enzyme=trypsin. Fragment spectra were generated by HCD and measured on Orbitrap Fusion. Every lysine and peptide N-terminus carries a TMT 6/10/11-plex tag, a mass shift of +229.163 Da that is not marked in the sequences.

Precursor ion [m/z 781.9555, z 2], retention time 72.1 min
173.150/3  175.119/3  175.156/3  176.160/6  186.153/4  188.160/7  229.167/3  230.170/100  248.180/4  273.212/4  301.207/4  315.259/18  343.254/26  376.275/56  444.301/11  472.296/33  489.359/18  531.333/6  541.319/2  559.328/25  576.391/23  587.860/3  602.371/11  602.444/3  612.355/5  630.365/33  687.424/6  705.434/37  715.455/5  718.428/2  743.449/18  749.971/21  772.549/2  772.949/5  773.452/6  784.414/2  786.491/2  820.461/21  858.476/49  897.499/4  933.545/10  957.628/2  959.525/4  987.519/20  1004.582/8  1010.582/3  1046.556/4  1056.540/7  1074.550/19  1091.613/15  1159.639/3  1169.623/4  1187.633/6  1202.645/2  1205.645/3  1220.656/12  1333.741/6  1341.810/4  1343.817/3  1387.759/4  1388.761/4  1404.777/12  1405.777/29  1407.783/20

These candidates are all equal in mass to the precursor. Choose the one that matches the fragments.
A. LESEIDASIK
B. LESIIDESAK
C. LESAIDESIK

Candidate C, LESAIDESIK. Count of matched b and y ions: 12 for A, 8 for B and 18 for C.

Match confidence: 99%
Fragment annotation:
230.170 cleaved tag
315.259 a1
343.254 b1
376.275 y1
444.301 a2
472.296 b2
489.359 y2
531.333 a3
541.319 b3-H2O
559.328 b3
576.391 y3
602.371 a4
612.355 b4-H2O
630.365 b4
687.424 y4-H2O
705.434 y4
715.455 a5
743.449 b5
772.949 precursor-H2O^2
773.452 precursor-H2O^2 M+1
820.461 y5
858.476 b6
933.545 y6
959.525 a7
987.519 b7
1004.582 y7
1046.556 a8
1056.540 b8-H2O
1074.550 b8
1091.613 y8
1159.639 a9
1169.623 b9-H2O
1187.633 b9
1202.645 y9-H2O
1220.656 y9